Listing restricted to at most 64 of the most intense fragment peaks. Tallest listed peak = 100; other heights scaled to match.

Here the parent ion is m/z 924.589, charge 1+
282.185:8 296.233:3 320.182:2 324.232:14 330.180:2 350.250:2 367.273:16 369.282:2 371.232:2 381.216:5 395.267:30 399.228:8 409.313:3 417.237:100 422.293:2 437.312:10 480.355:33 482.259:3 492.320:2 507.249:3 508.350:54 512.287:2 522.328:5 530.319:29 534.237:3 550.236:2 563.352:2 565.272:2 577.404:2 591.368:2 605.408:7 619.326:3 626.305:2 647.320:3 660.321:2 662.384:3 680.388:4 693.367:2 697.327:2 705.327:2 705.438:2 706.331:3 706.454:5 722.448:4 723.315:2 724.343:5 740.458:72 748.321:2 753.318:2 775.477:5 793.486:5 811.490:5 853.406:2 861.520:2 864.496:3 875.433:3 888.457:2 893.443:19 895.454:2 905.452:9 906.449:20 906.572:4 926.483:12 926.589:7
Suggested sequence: IAPLLPTSL
Est. probability: 99%
PTMs: none; Source protein: E3 UFM1-protein ligase 1 (UFL1, O94874); Residues: 325-333; Taxon: Homo sapiens
What each peak is:
282.185	b3
320.182	y3
324.232	int(PLL)
367.273	a4
395.267	b4
399.228	y4-H2O
417.237	y4
480.355	a5
508.350	b5
522.328	int(PLLPT)
530.319	y5
577.404	a6
605.408	b6
706.454	b7
722.448	y7-H2O
740.458	y7
775.477	b8-H2O
793.486	b8
811.490	y8
906.572	p-H2O

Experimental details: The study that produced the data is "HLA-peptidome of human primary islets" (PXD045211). This sample is of Homo sapiens origin. Sample details: material: pancreatic islets; clinical group: non-diabetic donor; treatment: none (untreated); extract: HLA class I-bound peptides (W6/32 immunoprecipitation). The peptides were analyzed without enzymatic digestion. Instrument of acquisition: timsTOF SCP.